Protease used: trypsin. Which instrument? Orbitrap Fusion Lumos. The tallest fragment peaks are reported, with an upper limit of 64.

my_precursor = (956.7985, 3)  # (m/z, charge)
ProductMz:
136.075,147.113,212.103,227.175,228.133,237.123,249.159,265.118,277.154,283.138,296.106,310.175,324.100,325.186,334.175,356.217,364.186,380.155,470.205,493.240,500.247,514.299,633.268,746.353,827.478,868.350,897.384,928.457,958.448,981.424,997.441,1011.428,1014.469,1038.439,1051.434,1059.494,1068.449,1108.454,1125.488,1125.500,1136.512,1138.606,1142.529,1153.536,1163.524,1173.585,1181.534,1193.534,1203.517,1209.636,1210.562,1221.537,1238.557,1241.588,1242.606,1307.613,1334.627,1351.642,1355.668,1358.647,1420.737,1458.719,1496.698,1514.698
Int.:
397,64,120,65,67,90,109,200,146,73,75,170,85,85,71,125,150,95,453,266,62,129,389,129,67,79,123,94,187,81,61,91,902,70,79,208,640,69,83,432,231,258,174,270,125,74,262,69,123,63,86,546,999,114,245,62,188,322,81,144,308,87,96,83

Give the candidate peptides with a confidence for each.
SLGPHSC(cam)SANGLGLYLVQGPNLYC(cam)YK
Confidence: secure, 99%

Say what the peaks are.
m/z 147.11: y_1+
m/z 310.18: y_2+
m/z 470.21: y_3+
m/z 633.27: y_4+
m/z 746.35: y_5+
m/z 1014.47: y_8+
m/z 1142.53: y_9+
m/z 1241.59: y_10+
m/z 1334.63: y_24++
m/z 897.38: b_9+
m/z 1011.43: b_10+
m/z 1068.45: b_11+
m/z 1181.53: b_12+
m/z 1238.56: b_13+
m/z 1351.64: b_14+
m/z 1514.70: b_15+
m/z 997.44: y_8-NH3+
m/z 1125.50: y_9-NH3+
m/z 1163.52: b_12-H2O+
m/z 1221.54: b_13-NH3+
m/z 1496.70: b_15-H2O+
m/z 1153.54: a_12+
m/z 1210.56: a_13+
m/z 212.10: PN internal
m/z 228.13: VQ internal
m/z 249.16: LY-CO internal
m/z 277.15: LY internal
m/z 283.14: QGP internal
m/z 296.11: YC(cam)-CO internal
m/z 324.10: YC(cam) internal
m/z 325.19: PNL internal
m/z 334.18: GLY internal
m/z 136.08: imm Y

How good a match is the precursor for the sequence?
Theoretical m/z = 956.7984, thus error = +0.1 ppm.

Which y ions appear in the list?
y1, y2, y3, y4, y5, y8, y9, y10 and y24.

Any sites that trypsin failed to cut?
The peptide contains none.

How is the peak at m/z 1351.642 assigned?
m/z 1351.642 corresponds to b_14+, i.e. the first 14 residues (SLGPHSCSANGLGL), charge 1+.